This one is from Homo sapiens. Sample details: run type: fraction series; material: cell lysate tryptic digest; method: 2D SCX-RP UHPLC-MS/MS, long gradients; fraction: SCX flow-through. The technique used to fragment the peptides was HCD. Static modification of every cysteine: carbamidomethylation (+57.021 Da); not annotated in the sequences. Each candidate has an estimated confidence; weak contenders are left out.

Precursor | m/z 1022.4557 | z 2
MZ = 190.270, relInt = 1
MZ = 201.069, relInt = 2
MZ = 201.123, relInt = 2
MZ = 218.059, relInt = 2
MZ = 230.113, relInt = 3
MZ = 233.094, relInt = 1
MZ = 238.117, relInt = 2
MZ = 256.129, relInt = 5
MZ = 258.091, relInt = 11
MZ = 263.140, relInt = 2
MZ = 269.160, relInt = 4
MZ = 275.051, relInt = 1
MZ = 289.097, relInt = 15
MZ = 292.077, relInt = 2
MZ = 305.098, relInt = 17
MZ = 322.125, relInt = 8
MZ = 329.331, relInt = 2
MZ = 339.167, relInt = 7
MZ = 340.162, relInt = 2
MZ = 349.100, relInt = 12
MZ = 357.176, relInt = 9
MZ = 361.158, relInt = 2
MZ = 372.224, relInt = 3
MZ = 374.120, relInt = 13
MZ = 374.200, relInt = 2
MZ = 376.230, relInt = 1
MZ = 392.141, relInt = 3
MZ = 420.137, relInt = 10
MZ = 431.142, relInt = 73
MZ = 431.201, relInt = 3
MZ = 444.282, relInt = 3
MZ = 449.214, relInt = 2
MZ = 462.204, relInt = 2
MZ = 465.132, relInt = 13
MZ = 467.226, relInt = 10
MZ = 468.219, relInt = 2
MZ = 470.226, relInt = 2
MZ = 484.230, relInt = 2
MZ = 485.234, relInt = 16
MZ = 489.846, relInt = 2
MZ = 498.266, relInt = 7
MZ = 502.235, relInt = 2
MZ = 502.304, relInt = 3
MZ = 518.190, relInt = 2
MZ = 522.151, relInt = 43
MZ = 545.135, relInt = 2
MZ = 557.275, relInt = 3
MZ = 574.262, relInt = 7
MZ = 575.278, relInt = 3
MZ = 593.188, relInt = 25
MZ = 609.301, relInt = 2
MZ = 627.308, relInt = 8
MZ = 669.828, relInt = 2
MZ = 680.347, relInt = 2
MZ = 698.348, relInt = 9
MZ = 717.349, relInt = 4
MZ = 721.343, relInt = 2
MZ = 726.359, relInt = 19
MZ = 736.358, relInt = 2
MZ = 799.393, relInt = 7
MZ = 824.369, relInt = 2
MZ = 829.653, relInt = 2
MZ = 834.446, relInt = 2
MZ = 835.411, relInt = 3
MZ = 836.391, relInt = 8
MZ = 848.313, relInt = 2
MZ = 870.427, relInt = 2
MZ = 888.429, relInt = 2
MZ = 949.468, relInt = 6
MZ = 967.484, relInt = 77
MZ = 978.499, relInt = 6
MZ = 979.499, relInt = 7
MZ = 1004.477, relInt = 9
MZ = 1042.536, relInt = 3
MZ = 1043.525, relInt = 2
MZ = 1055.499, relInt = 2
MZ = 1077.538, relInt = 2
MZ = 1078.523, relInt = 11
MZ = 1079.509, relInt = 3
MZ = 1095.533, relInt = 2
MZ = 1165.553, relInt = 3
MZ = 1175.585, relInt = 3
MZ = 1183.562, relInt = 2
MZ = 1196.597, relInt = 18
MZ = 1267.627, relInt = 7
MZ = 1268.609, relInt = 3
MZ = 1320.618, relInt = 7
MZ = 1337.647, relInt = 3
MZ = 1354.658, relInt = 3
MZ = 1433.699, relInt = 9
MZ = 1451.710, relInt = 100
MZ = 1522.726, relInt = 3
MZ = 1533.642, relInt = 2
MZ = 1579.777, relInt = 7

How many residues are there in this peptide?
The peptide is 19 residues long.

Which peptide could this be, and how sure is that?
[Acetyl]-MMCGAPSATQPATAETQHI
Est. probability: 99%

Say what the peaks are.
{"y2 +HI": 269.160, "y4 +TQ": 498.266, "y5 +E": 627.308, "y6 +A": 698.348, "y7 +T": 799.393, "y8 +A": 870.427, "y9 +P": 967.484, "y10 +Q": 1095.533, "y11 +T": 1196.597, "y12 +A": 1267.627, "y13 +S": 1354.658, "y14 +P": 1451.710, "y14 2+": 726.359, "y16 +GA": 1579.777, "b2 +[Acetyl]-MM": 305.098, "b3 +C": 465.132, "b4 +G": 522.151, "b5 +A": 593.188, "b8 +PSA": 848.313, "y5-H2O": 609.301, "y9-H2O": 949.468, "y10-H2O": 1077.538, "y10-NH3": 1078.523, "y14-H2O": 1433.699, "y14-H2O 2+": 717.349, "CG internal": 218.059, "TQ internal": 230.113, "APS-H2O internal": 238.117, "APS internal": 256.129, "CGA internal": 289.097, "MC internal": 292.077, "MCG internal": 349.100, "PSAT internal": 357.176, "MCGA internal": 420.137, "PATAE internal": 470.226, "PSATQ internal": 485.234}

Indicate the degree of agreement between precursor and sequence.
The calculated value is m/z 1022.4503, and the resulting error is +5.3 ppm.

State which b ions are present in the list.
b2, b3, b4, b5 and b8.

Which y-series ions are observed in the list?
y2, y4, y5, y6, y7, y8, y9, y10, y11, y12, y13, y14 and y16.